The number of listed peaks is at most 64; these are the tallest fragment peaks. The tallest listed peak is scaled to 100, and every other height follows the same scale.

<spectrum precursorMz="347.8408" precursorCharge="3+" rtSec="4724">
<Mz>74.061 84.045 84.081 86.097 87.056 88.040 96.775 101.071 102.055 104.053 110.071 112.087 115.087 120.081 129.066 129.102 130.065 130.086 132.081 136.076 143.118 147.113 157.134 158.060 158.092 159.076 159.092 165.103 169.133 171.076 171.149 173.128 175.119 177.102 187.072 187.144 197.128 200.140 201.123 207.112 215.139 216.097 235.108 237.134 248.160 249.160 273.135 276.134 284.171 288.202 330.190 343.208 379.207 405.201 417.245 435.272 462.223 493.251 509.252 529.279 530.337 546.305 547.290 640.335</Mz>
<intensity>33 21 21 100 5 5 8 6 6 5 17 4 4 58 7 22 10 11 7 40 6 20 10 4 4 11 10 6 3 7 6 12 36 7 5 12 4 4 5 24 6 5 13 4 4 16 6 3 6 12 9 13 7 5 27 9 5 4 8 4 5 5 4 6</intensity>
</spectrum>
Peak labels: [(147.113, "y1"), (74.061, "y1^2"), (284.171, "y2"), (640.335, "y5"), (216.097, "b2"), (129.102, "y1-H2O"), (130.086, "y1-NH3"), (405.201, "y6-NH3^2"), (462.223, "y7-NH3^2"), (379.207, "internal-QLH"), (84.045, "immonium Q-NH3"), (84.081, "immonium K-NH3"), (86.097, "immonium L/I"), (87.056, "immonium N"), (88.040, "immonium D"), (101.071, "immonium Q"), (110.071, "immonium H"), (159.092, "immonium W")]
Ranking:
- TNWDQLHK - 0.95
Molecular formula: C46H68N14O14
Monoisotopic mass: 1040.5039 Da
Explained intensity: 39%
Backbone bonds with an ion: 4 of 7

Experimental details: The proteins had been digested by trypsin. MS/MS on Q Exactive, fragmentation by HCD.